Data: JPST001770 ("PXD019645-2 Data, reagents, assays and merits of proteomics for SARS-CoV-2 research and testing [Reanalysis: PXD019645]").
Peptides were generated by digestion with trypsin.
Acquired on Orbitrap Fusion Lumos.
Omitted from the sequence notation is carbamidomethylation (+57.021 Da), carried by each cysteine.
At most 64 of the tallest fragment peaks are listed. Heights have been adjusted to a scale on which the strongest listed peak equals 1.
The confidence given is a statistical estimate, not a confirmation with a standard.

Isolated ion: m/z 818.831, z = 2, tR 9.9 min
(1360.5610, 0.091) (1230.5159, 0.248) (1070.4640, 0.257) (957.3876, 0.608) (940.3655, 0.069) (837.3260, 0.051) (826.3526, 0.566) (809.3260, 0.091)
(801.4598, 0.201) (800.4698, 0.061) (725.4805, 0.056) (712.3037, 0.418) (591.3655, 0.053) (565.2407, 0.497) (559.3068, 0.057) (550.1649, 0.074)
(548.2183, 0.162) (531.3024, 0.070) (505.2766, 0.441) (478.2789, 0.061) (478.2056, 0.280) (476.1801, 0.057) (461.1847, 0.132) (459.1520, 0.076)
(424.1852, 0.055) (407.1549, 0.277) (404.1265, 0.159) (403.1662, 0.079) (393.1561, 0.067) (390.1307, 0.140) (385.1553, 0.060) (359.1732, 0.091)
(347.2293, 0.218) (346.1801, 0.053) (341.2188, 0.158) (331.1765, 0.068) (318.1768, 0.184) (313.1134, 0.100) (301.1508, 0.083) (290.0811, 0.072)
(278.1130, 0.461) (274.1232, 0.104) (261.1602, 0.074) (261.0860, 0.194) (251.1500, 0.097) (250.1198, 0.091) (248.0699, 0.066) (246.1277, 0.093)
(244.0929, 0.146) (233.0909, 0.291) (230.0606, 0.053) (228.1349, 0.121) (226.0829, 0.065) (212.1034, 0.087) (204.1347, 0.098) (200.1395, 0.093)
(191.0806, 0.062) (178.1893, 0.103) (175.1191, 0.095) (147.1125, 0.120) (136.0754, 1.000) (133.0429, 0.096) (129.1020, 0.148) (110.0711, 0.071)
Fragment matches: 147.1125 = y1+ +K, 204.1347 = y2+ +G, 318.1768 = y3+ +N, 478.2056 = y4+ +C, 565.2407 = y5+ +S, 712.3037 = y6+ +F, 826.3526 = y7+ +N, 957.3876 = y8+ +M, 1070.4640 = y9+ +L, 1230.5159 = y10+ +C, 278.1130 = b2+ +YN, 407.1549 = b3+ +E, 129.1020 = y1-H2O+, 301.1508 = y3-NH3+, 461.1847 = y4-NH3+, 548.2183 = y5-NH3+, 809.3260 = y7-NH3+, 940.3655 = y8-NH3+, 261.0860 = b2-NH3+, 390.1307 = b3-NH3+, 550.1649 = b4-NH3+, 250.1198 = a2+, 226.0829 = NE-H2O internal, 230.0606 = SC-H2O internal, 244.0929 = NE internal, 246.1277 = CL-CO internal, 248.0699 = SC internal, 274.1232 = CL internal, 290.0811 = EC internal, 359.1732 = LMN internal, 385.1553 = ECL-H2O internal, 393.1561 = MNF internal, 403.1662 = ECL internal, 133.0429 = Imm-C(cam), 136.0754 = Imm-Y
Putative peptide: YNECLMNFSCNGK
Confidence in the match: 99%
Formula: C67H101N19O23S3 | Monoisotopic mass: 1635.6480 Da | Explained intensity: 69% | Cleavages seen: 11 of 12 | Order not shown by the fragments: Y1-N2